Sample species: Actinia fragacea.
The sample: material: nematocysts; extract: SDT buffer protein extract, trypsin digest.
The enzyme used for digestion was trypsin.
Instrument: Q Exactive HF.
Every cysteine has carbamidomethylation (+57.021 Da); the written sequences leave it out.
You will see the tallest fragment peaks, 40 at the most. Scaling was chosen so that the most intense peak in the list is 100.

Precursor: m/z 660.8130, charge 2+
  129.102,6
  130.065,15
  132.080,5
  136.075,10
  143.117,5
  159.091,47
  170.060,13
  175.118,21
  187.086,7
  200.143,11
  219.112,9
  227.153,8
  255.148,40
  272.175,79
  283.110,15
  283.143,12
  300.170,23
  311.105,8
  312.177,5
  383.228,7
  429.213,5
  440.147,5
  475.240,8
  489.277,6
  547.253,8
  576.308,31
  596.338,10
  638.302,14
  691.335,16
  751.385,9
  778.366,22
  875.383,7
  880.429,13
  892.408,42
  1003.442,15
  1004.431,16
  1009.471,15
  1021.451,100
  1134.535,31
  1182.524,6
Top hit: WLENSDSSNLR (confident)
Formula: C55H85N17O21 | Mass error: +0.6 ppm | Explained intensity: 63% | Bonds covered: 8 of 10 | Measured neutral mass: 1319.611 Da
What each peak is: 159.091 W immonium, 175.118 y1, 272.175 a2, 300.170 b2, 429.213 b3, 489.277 y4, 576.308 y5, 691.335 y6, 778.366 y7, 875.383 y8-17, 892.408 y8, 1003.442 y9-18, 1004.431 y9-17, 1021.451 y9, 1134.535 y10
Probably mixed in: M[Oxidation]YEELYYHR/2 at m/z 660.29, with 311.105 b2, 312.177 y2, 440.147 b3, 475.240 y3, 638.302 y4, 751.385 y5, 880.429 y6, 1009.471 y7